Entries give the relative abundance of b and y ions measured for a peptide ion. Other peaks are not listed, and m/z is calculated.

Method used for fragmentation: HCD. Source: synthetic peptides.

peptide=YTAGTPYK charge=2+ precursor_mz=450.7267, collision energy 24
147.113:4 (y_1)
265.118:43 (b_2)
310.176:2 (y_2)
369.195:4 (y_7^2)
407.229:21 (y_3)
508.277:3 (y_4)
565.298:17 (y_5)
636.335:100 (y_6)
737.383:37 (y_7)

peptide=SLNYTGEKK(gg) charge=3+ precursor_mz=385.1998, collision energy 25
201.123:35 (b_2)
259.650:3 (y_3^2)
315.166:16 (b_3)
338.685:5 (y_5^2)
389.251:22 (y_2)
420.217:21 (y_6^2)
447.222:5 (b_8^2)
477.238:8 (y_7^2)
478.230:4 (b_4)
518.293:26 (y_3)
575.315:71 (y_4)
676.362:100 (y_5)
839.426:20 (y_6)

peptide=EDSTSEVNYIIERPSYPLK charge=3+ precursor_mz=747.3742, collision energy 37
147.113:63 (y_1)
245.077:40 (b_2)
260.197:20 (y_2)
357.250:71 (y_3)
520.313:9 (y_4)
608.358:11 (y_10^2)
689.890:18 (y_11^2)
704.398:20 (y_6)
746.912:17 (y_12^2)
796.446:11 (y_13^2)
860.499:27 (y_7)
904.483:15 (y_15^2)
989.541:43 (y_8)
1102.625:100 (y_9)
1215.710:70 (y_10)
1378.773:33 (y_11)
1492.816:35 (y_12)
1591.884:7 (y_13)